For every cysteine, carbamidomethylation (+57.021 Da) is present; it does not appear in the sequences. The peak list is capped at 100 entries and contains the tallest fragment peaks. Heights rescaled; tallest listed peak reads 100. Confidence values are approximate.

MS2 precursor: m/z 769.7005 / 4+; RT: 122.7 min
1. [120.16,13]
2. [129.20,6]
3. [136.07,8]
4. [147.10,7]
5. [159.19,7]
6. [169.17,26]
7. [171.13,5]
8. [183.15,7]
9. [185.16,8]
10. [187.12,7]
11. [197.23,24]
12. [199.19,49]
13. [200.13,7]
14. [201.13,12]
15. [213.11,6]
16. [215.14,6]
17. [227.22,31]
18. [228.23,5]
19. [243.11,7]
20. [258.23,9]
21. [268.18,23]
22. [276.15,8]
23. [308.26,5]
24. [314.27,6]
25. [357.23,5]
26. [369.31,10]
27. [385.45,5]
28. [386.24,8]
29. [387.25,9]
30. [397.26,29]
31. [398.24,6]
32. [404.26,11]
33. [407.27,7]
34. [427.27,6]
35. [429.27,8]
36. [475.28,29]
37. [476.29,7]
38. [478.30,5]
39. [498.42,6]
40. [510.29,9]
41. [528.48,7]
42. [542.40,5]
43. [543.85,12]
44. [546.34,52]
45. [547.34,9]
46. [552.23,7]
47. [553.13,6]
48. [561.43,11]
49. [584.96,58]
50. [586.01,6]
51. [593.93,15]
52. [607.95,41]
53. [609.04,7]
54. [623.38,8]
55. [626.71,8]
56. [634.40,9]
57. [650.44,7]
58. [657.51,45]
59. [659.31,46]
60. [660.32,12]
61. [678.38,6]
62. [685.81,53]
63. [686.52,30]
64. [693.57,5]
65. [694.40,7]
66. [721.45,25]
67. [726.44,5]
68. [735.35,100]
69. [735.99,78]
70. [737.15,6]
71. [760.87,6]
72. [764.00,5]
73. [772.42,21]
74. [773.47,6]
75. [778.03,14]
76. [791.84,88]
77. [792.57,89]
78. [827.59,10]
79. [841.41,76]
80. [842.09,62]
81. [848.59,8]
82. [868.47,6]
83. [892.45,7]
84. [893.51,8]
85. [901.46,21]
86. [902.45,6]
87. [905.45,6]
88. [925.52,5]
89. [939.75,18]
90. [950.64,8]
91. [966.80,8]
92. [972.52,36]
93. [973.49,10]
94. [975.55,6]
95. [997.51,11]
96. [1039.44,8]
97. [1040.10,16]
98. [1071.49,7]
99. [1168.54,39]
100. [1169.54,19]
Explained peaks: y1+ at 147.10, a2+ at 199.19, b2+ at 227.22, y2-H2O+ at 258.23, y2+ at 276.15, y3-H2O+ at 386.24, y3+ at 404.26, y4+ at 475.28, y4+ isotope at 476.29, y5+ at 546.34, y5+ isotope at 547.34, y11++ at 584.96, y12++ or y18+++ at 634.40, y6+ at 659.31, y6+ isotope at 660.32, b7-H2O+ at 686.52, y7+ at 772.42, b17++ at 848.59, y8+ at 901.46, y8+ isotope at 902.45, y9+ at 972.52, y9+ isotope at 973.49, y10+ at 1071.49, y11+ at 1168.54, y11+ isotope at 1169.54
Putative IDs: {"IIPPLVASIVDGHQVGVIVPVAELLAAQEK": "99%"}
PTMs: none
Elemental formula: C142H239N35O40
Theoretical neutral mass: 3074.7744 Da
Error: -0.5 ppm
Intensity explained: 31%
Bond coverage: 13 of 29
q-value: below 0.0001
Neutral mass: 3074.773 Da
Stretches of unproven order: P3-V17, I18-V19

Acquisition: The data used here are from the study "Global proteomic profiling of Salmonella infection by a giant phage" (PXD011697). Derived from Salmonella phage SPN3US. Sample details: material: cells; medium: M9CA medium with glucose. Protease for the digest: trypsin. The instrument was Orbitrap Fusion Lumos. Fragments were measured at unit resolution, so match them within 0.5 m/z.